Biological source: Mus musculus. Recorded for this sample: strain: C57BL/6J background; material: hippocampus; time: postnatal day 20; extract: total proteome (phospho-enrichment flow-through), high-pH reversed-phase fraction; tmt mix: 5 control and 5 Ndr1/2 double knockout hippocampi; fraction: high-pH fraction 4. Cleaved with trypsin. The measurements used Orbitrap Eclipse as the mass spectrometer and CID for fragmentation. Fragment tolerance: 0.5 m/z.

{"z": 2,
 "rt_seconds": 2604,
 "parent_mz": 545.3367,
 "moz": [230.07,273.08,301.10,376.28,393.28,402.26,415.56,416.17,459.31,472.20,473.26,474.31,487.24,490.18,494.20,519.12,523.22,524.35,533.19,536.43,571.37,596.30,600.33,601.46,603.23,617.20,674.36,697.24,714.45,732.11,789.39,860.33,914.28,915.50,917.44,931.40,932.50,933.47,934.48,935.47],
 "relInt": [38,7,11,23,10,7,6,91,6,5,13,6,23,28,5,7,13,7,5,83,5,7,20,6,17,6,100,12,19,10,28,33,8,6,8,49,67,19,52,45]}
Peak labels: a1 (273.08); b1 (301.10); y1 (376.28); b2 (416.17); a3 (459.31); b3 (487.24); parent-H2O++ (536.43); y4 (603.23); y5 (674.36); b6 (714.45); y6 (789.39)
Best hit: (+229.16)-ADAAVGK(+229.16) - high
PTMs: a TMT 6/10/11-plex tag on the N-terminus and a TMT 6/10/11-plex tag on K7
Matched intensity: 45%
Protein's organism: Mus musculus
Neutral mass: 1088.659 Da